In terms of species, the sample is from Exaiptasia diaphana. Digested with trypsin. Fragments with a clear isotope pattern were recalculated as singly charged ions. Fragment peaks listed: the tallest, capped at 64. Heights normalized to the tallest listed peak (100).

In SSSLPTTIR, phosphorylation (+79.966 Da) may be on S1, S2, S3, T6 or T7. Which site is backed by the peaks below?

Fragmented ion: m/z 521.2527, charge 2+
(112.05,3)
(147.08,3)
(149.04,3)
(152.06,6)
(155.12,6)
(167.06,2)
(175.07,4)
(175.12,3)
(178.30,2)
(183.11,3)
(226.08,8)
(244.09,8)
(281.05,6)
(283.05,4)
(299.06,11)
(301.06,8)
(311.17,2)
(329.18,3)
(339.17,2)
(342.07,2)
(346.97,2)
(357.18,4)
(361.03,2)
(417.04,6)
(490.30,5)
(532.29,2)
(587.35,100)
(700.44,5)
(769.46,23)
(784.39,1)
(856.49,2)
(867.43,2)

SSS(ph)LPTTIR, modified at S3. A modification at S3 accounts for b2+ at 175.07 and y7+ at 867.43, whereas one at S2 does not. The ions b2+ at 175.07 and y7+ at 867.43 fit S3 and not S1. Localization to S3 is in line with y4+ at 490.30, y5+ at 587.35 and y6+ at 700.44; localization to T6 is not.

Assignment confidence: very strong
Identified fragments: a2+ = 147.08; b2+ = 175.07; y1+ = 175.12; b3-H3PO4+ = 244.09; b3+ = 342.07; b4-H3PO4+ = 357.18; y4+ = 490.30; y5+ = 587.35; y6+ = 700.44; y7-H3PO4+ = 769.46; y8-H3PO4+ = 856.49; y7+ = 867.43